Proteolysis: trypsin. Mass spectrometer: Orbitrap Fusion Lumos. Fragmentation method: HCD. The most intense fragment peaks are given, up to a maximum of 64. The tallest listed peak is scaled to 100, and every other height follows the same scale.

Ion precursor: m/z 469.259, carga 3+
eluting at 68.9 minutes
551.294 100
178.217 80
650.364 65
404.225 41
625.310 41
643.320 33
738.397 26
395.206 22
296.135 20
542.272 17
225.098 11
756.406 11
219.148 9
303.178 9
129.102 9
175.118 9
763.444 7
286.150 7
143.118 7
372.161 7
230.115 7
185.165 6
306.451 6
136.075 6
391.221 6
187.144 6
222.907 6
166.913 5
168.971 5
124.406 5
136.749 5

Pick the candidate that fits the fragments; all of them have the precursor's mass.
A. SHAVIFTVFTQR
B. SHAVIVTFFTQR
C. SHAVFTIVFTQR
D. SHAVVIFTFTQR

SHAVFTIVFTQR, option C.

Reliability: 99%
Peak identities:
175.118: y1
225.098: b2
230.115: int TQ
286.150: y2-17
296.135: b3
303.178: y2
395.206: b4
404.225: y3
542.272: b5
551.294: y4
625.310: b6-18
643.320: b6
650.364: y5
738.397: b7-18
756.406: b7
763.444: y6